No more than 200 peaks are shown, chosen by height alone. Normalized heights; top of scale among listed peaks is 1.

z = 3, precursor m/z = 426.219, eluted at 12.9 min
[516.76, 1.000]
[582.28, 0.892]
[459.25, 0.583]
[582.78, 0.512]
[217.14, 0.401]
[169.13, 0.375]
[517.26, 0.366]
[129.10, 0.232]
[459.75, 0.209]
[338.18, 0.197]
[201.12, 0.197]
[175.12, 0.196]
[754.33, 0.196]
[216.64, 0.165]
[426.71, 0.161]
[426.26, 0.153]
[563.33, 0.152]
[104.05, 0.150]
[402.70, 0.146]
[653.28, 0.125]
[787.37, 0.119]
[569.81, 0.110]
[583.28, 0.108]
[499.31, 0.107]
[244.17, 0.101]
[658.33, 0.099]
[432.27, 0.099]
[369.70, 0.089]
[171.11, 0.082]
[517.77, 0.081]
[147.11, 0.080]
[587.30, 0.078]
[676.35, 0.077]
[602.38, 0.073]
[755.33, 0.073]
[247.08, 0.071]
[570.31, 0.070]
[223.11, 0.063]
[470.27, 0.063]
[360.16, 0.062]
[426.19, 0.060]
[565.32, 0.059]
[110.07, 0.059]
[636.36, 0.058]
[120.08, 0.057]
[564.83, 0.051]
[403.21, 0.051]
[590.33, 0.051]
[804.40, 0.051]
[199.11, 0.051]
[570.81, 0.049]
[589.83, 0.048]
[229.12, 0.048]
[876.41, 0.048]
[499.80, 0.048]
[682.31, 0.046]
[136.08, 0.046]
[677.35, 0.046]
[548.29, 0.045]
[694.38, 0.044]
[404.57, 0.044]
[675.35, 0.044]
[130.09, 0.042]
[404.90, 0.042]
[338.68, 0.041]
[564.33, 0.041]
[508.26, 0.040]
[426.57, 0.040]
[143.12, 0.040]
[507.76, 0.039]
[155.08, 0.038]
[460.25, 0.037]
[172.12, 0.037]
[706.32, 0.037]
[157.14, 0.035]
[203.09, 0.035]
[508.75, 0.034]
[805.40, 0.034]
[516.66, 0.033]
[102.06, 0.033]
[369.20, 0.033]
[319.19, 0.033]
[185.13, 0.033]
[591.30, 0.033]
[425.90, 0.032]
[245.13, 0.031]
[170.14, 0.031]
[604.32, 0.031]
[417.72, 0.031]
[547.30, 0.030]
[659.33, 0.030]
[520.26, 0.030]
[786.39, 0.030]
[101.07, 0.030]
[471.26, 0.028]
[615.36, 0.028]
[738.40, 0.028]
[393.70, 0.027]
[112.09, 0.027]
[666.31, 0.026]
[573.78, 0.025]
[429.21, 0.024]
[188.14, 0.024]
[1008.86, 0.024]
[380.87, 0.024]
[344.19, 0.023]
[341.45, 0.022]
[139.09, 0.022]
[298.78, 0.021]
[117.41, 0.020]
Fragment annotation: y1 +R at 175.12, y3 +TR at 432.27, y3(2+) at 216.64, y4 +D at 547.30, y5 +G at 604.32, y6 +A at 675.35, y6(2+) at 338.18, y7 +E at 804.40, y7(2+) at 402.70, y8(2+) +I at 459.25, y9(2+) +D at 516.76, y10(2+) +M at 582.28, b2 +IM at 245.13, b3 +D at 360.16, y5-NH3 at 587.30, y6-NH3 at 658.33, y7-H2O at 786.39, y7-NH3 at 787.37, y7-H2O(2+) at 393.70, y9-H2O(2+) at 507.76, a2 at 217.14, internal DI-CO at 201.12, internal DI at 229.12, internal MD at 247.08, immonium E at 102.06, immonium M at 104.05, immonium R-NH3 at 112.09, y6(2+) isotope at 338.68, y7(2+) isotope at 403.21, y8(2+) isotope at 459.75, y8(2+) 2nd isotope at 460.25, y9-H2O(2+) isotope at 508.26, y9-H2O(2+) 2nd isotope at 508.75, y9(2+) isotope at 517.26, y9(2+) 2nd isotope at 517.77, y10(2+) isotope at 582.78, y10(2+) 2nd isotope at 583.28, y6-NH3 isotope at 659.33, y7 isotope at 805.40
Interpretation: IMDIEAGDTRR
Estimated confidence: 99%
Other contenders: -
Elemental formula: C51H89N17O19S
Intensity explained: 60%
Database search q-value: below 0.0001
Measured neutral mass: 1275.635 Da
Order not fixed by the main ion series: T9-R10

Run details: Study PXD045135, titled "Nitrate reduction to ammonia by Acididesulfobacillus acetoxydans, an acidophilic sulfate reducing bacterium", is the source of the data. Sample organism: Acididesulfobacillus acetoxydans. Conditions of this sample: strain: DSM 29876; material: cells; medium: anoxic basal medium with glycerol and yeast extract; time: mid-exponential phase; treatment: nitrate as electron acceptor (20 mM nitrate). The sample was digested using trypsin. Mass spectrometer Orbitrap Exploris 480, fragmentation HCD.